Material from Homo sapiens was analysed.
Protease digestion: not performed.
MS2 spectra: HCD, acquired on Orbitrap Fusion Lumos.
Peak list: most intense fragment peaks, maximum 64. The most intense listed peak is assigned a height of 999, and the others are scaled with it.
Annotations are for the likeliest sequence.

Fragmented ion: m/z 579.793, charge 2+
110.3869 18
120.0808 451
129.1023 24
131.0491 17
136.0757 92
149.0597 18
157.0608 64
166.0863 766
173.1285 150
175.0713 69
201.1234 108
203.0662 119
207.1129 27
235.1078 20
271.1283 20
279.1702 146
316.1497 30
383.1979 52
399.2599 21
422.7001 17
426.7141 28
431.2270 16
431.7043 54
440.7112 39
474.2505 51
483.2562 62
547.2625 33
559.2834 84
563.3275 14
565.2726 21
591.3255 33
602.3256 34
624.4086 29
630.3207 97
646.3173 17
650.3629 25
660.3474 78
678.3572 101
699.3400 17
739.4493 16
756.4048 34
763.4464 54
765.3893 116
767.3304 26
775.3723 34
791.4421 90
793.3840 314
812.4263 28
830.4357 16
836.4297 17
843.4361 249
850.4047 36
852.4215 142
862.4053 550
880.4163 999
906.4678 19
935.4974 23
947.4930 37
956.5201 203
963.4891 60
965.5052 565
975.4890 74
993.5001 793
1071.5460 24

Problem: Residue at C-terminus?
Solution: Phenylalanine, symbol F.

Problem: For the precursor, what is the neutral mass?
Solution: 1157.571 Da, where the mass equals 2 times (m/z − 1.00728).

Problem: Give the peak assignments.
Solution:
- y1 +F, 166.09
- y2 +L, 279.17
- y6, 756.40
- y7 +S, 843.44
- y8 +L, 956.52
- y9 +D, 1071.55
- b2 +SD, 203.07
- b3 +L, 316.15
- b5 +SR, 559.28
- b6 +A, 630.32
- b7 +Y, 793.38
- b8 +S, 880.42
- b8(2+), 440.71
- b9 +L, 993.50
- b7-18, 775.37
- b8-18, 862.41
- b8-18(2+), 431.70
- b9-18, 975.49
- a2, 175.07
- a6, 602.33
- a7, 765.39
- a8, 852.42
- a9, 965.51
- int LS-28, 173.13
- int LS, 201.12
- int AY-28, 207.11
- int AY, 235.11
- F immonium, 120.08
- Y immonium, 136.08

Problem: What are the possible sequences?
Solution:
1) SDLSRAYSLF (confident, 99%)

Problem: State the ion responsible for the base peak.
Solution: m/z 880.4163 represents b8, namely the first 8 residues (SDLSRAYS), charge 1+.

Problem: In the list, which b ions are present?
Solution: b2, b3, b5, b6, b7, b8 and b9.